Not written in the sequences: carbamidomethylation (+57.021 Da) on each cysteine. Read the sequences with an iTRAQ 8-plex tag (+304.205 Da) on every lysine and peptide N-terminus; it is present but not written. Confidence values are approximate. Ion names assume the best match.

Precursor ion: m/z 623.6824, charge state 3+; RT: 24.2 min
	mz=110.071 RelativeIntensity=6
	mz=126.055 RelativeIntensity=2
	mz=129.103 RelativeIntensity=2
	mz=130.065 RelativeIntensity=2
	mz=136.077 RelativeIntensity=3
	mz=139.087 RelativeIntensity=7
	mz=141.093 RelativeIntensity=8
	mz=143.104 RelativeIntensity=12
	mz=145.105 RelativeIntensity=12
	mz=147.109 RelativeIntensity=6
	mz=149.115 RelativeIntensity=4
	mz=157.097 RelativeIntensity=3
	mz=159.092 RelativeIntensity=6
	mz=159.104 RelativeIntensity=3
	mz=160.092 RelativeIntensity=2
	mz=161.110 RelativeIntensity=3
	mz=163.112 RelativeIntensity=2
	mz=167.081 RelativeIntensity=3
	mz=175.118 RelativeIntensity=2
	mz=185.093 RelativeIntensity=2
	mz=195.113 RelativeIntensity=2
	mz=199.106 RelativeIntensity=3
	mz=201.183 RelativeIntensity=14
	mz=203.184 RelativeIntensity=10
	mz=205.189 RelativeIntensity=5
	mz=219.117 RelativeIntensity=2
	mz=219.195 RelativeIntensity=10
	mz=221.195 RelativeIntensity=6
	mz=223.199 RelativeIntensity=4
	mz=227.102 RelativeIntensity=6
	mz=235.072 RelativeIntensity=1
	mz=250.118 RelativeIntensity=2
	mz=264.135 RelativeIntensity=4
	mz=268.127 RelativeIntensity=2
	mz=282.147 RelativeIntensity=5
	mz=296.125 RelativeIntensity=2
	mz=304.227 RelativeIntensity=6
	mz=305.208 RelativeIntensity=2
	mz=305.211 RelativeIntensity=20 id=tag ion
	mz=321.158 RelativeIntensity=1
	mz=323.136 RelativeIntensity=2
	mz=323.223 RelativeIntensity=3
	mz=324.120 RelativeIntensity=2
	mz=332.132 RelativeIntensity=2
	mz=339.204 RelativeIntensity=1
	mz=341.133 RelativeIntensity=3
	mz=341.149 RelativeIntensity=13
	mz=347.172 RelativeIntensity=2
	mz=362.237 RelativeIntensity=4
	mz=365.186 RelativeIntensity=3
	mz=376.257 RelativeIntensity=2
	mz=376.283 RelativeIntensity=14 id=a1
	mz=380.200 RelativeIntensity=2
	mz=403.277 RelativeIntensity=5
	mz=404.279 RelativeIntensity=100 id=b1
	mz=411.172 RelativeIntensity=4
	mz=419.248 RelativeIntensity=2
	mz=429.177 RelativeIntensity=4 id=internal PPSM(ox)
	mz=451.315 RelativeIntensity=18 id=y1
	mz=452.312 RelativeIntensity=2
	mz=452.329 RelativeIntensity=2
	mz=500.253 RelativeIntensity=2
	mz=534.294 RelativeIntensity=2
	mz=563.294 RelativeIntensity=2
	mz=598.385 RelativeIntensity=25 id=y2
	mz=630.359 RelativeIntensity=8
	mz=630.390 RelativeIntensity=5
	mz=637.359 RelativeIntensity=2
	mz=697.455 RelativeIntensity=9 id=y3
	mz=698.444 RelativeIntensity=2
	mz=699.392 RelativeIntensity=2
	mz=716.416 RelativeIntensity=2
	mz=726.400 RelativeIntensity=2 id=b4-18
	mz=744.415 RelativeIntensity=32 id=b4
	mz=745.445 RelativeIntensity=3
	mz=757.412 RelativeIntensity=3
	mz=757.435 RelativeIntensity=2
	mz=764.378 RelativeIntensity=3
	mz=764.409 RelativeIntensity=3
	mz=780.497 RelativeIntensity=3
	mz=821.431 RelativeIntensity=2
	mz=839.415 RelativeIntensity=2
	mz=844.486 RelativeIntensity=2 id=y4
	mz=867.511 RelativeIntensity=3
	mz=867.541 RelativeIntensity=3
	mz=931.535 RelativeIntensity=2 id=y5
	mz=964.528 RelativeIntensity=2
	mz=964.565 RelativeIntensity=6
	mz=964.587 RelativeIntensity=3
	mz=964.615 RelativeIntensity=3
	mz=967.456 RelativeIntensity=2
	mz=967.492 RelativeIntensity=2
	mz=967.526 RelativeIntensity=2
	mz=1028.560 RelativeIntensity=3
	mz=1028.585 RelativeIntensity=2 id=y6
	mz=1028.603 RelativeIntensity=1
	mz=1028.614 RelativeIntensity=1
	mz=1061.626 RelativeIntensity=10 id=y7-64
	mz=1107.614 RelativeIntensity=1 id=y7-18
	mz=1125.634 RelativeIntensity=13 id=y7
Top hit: VPENPPSM(ox)VFK (near certain, 99%)
Modifications: oxidation on M8 | Formula: C71[13C]14H137N19[15N]2O23S | Theoretical neutral mass: 1868.0327 Da | Precursor mass error: -3.9 ppm | Explained intensity: 45% | Bonds covered: 8 of 10 | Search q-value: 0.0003 | Source protein: Transgelin (TAGLN, A0ABI8ADB1) | Protein positions: 108-118 | Taxon: Felis catus | Neutral mass: 1868.025 Da | Order not fixed by the main ion series: P2-N4

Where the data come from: Source species: Felis catus. Recorded for this sample: time: 7 days post-infection. Proteolysis was carried out with trypsin. MS used: TripleTOF 5600.